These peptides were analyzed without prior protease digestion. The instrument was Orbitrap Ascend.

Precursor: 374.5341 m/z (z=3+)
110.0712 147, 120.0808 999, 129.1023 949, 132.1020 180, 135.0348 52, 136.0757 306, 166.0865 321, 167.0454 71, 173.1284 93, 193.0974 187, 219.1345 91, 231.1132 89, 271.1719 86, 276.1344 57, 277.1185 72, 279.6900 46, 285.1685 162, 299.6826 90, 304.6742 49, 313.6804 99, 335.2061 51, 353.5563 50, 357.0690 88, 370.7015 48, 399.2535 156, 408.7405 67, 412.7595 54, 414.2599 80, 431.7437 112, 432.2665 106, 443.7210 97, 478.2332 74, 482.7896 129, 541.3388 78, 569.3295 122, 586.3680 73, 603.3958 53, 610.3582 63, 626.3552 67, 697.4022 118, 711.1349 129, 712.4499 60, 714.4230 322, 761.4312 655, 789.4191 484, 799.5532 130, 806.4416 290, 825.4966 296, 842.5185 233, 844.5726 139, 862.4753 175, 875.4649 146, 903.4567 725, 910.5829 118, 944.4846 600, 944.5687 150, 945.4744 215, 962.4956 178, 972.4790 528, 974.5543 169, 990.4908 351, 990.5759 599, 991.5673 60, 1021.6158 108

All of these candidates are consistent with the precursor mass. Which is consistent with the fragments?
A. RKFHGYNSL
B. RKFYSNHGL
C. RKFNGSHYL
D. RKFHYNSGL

A: RKFHGYNSL.

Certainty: 0.99
Peak labels: immonium H = 110.0712; immonium F = 120.0808; y1 = 132.1020; immonium Y = 136.0757; y2 = 219.1345; b4^2 = 285.1685; b5-18^2 = 304.6742; b5^2 = 313.6804; b3-18 = 414.2599; b3 = 432.2665; b7-17^2 = 443.7210; y4-18 = 478.2332; a4 = 541.3388; b4 = 569.3295; b5 = 626.3552; b6 = 789.4191; a7 = 875.4649; b7 = 903.4567; a8 = 962.4956; b8-18 = 972.4790; b8 = 990.4908